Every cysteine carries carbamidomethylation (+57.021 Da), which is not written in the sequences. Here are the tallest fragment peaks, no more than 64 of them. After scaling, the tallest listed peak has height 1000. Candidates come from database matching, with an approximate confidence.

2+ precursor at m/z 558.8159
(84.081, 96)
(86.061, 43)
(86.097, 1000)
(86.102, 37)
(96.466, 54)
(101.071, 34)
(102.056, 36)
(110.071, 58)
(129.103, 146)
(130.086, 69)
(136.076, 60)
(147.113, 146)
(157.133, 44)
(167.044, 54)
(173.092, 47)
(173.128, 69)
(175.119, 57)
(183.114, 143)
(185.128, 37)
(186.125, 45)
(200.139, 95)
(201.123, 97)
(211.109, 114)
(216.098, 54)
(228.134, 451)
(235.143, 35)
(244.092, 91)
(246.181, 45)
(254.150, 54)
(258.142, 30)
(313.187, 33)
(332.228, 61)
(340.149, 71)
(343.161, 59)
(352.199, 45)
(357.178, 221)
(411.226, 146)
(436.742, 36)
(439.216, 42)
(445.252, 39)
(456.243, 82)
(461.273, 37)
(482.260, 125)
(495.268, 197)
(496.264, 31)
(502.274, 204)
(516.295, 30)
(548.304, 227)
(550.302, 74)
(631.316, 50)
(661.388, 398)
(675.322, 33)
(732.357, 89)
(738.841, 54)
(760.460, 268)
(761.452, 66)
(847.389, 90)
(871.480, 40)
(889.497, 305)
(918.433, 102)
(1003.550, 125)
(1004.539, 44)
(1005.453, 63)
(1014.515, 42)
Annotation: 147.113 is y1, 332.228 is y3, 461.273 is y4, 548.304 is y5, 661.388 is y6, 760.460 is y7, 889.497 is y8, 445.252 is y8^2, 1003.550 is y9, 502.274 is y9^2, 228.134 is b2, 357.178 is b3, 456.243 is b4, 129.103 is y1-18, 130.086 is y1-17, 871.480 is y8-18, 436.742 is y8-17^2, 211.109 is b2-17, 340.149 is b3-17, 439.216 is b4-17, 200.139 is a2, 550.302 is parent-17^2, 173.128 is IS-28 internal, 183.114 is IS-18 internal, 186.125 is GK internal, 201.123 is IS internal, 216.098 is NE-28 internal, 244.092 is NE internal, 343.161 is NEV internal, 84.081 is imm. K-17, 86.097 is imm. L/I, 102.056 is imm. E
Hits:
#1 LNEVISEGKK: 0.99
Calculated mass: 1115.6186 Da
Mass error: -1.2 ppm
Share of listed intensity explained: 72%
Bonds covered: 8 of 9
Protein: Uncharacterized protein (WBGene00305231, A0A8R1Z9N2)
Position in protein: 245-254
Organism: Pristionchus pacificus
Neutral mass: 1115.617 Da
Stretches of unproven order: G8-K9

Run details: Organisms in this study: Caenorhabditis briggsae and Pristionchus pacificus. The study tests whether the nematode GTSF-1 binds the RNA-dependent RNA polymerase RRF-3, rather than PIWI, across nematode species, and maps the binding domain. Immunoprecipitation with mass spectrometry of GTSF-1 from gravid adult lysates of C. briggsae and P. pacificus was compared with rabbit IgG control pull-downs or gtsf-1 deletion animals, with 4 biological replicates. The sample: material: whole animals (gravid adults); genotype: wild type; treatment: IgG control (rabbit IgG); time: adult; extract: immunoprecipitation. The digesting enzyme was trypsin. Data were collected with HCD fragmentation on Q Exactive Plus.